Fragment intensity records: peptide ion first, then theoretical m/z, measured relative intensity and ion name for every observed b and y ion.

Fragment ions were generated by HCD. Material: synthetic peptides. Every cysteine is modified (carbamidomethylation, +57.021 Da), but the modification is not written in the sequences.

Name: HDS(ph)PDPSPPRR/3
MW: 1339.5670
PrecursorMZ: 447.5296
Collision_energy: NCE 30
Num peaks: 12
175.119 6 y1
253.093 15 b2
263.166 13 y4^2
306.682 3 y5^2
355.209 100 y6^2
420.091 6 b3
428.273 2 y3
461.249 5 y8^2
525.326 8 y4
612.358 2 y5
632.171 28 b5
709.410 3 y6

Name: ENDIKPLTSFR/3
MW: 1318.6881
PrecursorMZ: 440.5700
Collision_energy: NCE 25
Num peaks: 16
175.119 7 y1
205.113 7 y3^2
244.093 3 b2
255.637 13 y4^2
322.187 19 y2
359.120 3 b3
360.706 27 y6^2
409.219 94 y3
424.753 96 y7^2
481.295 13 y8^2
510.267 100 y4
538.809 46 y9^2
595.830 16 y10^2
623.351 13 y5
720.404 59 y6
848.499 2 y7

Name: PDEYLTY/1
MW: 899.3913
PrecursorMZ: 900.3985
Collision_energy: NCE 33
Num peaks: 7
182.081 2 y1
213.087 39 b2
283.129 7 y2
342.130 100 b3
505.193 67 b4
618.277 13 b5
719.325 4 b6

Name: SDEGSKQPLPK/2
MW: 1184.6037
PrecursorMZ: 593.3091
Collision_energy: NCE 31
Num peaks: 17
147.113 13 y1
203.066 16 b2
244.166 100 y2
332.109 3 b3
366.662 2 b7^2
415.188 2 b8^2
427.758 10 y8^2
454.302 17 y4
492.280 20 y9^2
549.793 8 y10^2
604.257 3 b6
710.456 4 y6
732.316 27 b7
797.488 3 y7
854.509 16 y8
942.453 33 b9
983.552 8 y9

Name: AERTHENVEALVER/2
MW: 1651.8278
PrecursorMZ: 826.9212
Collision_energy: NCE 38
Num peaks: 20
175.119 100 y1
201.087 10 b2
357.188 20 b3
403.230 10 y3
419.694 30 b7^2
469.228 30 b8^2
533.749 50 b9^2
569.268 80 b10^2
587.351 43 y5
598.307 12 y10^2
625.810 10 b11^2
716.394 15 y6
726.881 30 y12^2
929.505 32 y8
1058.548 35 y9
1066.491 27 b9
1137.528 30 b10
1195.607 30 y10
1250.612 10 b11
1296.654 12 y11

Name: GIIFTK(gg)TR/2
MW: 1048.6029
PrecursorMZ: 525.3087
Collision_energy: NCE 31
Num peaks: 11
171.113 15 b2
175.119 4 y1
276.167 5 y2
284.197 13 b3
310.180 2 y4^2
383.714 5 y5^2
440.256 3 y6^2
518.305 13 y3
619.352 58 y4
766.421 100 y5
879.505 37 y6

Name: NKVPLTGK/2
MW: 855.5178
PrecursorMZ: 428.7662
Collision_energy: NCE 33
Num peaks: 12
147.113 25 y1
204.134 14 y2
243.145 25 b2
258.163 1 y5^2
305.182 40 y3
342.214 31 b3
371.745 4 y7^2
418.266 7 y4
515.319 100 y5
552.350 2 b5
614.387 40 y6
742.482 2 y7

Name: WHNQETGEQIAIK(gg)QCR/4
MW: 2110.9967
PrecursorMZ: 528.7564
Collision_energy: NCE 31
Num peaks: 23
175.119 15 y1
324.146 34 b2
335.150 22 y2
348.148 8 b5^2
353.177 26 y4^2
398.672 12 b6^2
409.719 32 y5^2
438.188 18 b3
445.237 26 y6^2
463.208 53 y3
501.779 19 y7^2
565.809 7 y8^2
630.330 11 y9^2
658.841 14 y10^2
695.290 30 b5
705.346 100 y4
709.364 18 y11^2
796.337 9 b6
818.430 61 y5
853.359 10 b7
889.467 96 y6
982.401 7 b8
1002.551 22 y7

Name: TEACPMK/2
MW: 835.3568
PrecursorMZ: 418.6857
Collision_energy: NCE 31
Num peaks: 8
147.113 32 y1
231.098 46 b2
278.153 17 y2
302.135 10 b3
375.206 100 y3
535.237 18 y4
606.274 71 y5
735.316 27 y6

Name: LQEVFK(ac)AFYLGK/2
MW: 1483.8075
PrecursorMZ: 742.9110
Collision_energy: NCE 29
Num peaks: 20
147.113 6 y1
204.134 32 y2
242.150 94 b2
317.218 19 y3
371.193 56 b3
434.750 2 y7^2
470.261 10 b4
480.282 27 y4
508.284 9 y8^2
617.329 9 b5
627.350 26 y5
686.369 2 y11^2
698.387 46 y6
858.472 2 b7
868.493 35 y7
1005.540 2 b8
1015.561 79 y8
1114.630 46 y9
1168.604 2 b9
1243.672 100 y10

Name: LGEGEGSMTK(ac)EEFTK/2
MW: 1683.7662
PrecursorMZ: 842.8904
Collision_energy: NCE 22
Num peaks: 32
147.113 12 y1
171.113 14 b2
248.160 20 y2
300.155 24 b3
357.177 13 b4
395.229 23 y3
486.219 38 b5
524.271 24 y4
543.241 7 b6
600.284 3 y10^2
630.273 10 b7
653.314 30 y5
664.806 4 y11^2
693.316 36 y12^2
757.838 38 y13^2
761.313 13 b8
769.838 1 b14^2
786.348 41 y14^2
823.420 31 y6
862.361 10 b9
924.467 51 y7
1032.467 9 b10
1055.508 36 y8
1142.540 29 y9
1161.509 11 b11
1199.561 100 y10
1290.552 12 b12
1328.604 16 y11
1385.625 29 y12
1437.620 9 b13
1514.668 3 y13
1538.668 6 b14

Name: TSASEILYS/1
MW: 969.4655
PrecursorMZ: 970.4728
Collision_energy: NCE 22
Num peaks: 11
269.113 4 y2
347.156 2 b4
382.197 2 y3
476.199 29 b5
495.281 7 y4
589.283 94 b6
624.324 2 y5
702.367 100 b7
711.356 2 y6
782.393 2 y7
865.430 75 b8